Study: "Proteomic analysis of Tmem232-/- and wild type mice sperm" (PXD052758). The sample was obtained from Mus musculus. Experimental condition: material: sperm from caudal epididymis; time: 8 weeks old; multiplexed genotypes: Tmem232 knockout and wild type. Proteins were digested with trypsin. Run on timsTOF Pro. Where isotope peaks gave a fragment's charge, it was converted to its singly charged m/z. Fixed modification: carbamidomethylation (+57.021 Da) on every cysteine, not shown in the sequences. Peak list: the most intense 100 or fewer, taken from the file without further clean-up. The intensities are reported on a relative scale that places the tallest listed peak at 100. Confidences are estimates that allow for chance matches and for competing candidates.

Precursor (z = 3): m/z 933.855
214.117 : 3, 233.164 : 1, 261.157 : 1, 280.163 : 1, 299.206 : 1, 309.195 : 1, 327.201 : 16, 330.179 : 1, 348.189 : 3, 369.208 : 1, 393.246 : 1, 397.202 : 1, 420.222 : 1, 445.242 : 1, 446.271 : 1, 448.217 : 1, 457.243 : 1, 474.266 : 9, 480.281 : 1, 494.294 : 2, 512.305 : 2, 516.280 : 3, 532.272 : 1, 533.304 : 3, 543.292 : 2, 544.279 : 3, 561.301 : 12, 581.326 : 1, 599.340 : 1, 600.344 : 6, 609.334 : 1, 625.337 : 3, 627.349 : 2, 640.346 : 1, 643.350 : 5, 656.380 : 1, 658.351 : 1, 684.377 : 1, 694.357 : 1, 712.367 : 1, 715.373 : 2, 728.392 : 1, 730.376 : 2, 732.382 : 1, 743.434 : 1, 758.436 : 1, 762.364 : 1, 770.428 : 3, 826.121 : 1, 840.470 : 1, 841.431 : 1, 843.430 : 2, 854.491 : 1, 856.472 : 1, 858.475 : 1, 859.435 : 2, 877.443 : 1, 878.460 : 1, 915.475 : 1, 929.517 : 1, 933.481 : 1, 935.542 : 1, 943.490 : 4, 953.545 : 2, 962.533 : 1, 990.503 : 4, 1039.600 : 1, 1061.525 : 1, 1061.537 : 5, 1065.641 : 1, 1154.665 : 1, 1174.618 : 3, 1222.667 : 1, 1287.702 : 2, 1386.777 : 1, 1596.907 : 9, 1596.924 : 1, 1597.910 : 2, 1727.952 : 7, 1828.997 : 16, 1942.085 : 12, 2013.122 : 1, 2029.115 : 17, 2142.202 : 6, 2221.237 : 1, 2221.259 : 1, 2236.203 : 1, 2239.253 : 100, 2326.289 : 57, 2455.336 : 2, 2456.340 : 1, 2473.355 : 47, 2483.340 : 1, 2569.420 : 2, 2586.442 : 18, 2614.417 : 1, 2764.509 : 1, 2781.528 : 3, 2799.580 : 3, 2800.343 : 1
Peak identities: {"600.34": "y5", "715.37": "y6", "843.43": "y7", "990.50": "y8", "1061.54": "y9", "1174.62": "y10", "1287.70": "y11", "1386.78": "y12", "1596.91": "y14", "1727.95": "y15", "1829.00": "y16", "1942.09": "y17", "2029.12": "y18", "2142.20": "y19", "2239.25": "y20", "2326.29": "y21", "2473.36": "y22", "2586.44": "y23", "214.12": "b2", "327.20": "b3", "474.27": "b4", "561.30": "b5", "658.35": "b6", "858.48": "b8", "962.53": "y17-H2O 2+", "2221.24": "y20-H2O", "2455.34": "y22-H2O", "2569.42": "y23-NH3", "309.20": "b3-H2O", "457.24": "b4-NH3", "543.29": "b5-H2O", "544.28": "b5-NH3", "640.35": "b6-H2O", "840.47": "b8-H2O", "953.55": "b9-H2O", "299.21": "a3", "533.30": "a5", "233.16": "IF-CO internal", "261.16": "IF internal", "330.18": "IFS-H2O internal", "348.19": "IFS internal", "445.24": "IFSP internal", "512.31": "PLSIT internal", "643.35": "PLSITM internal", "1597.91": "y14 iso1", "2456.34": "y22-H2O iso1"}
Match: NVIFSPLSITMPLVLLAFQDKPEAR
Estimated probability: 0.99
Calculated monoisotopic mass: 2798.5405 Da | Intensity explained: 86% | Bonds covered: 18 of 24 | Organism: Mus musculus | Measured neutral mass: 2798.543 Da | Residues the ladder does not order: N1-V2, P12-L13, K21-R25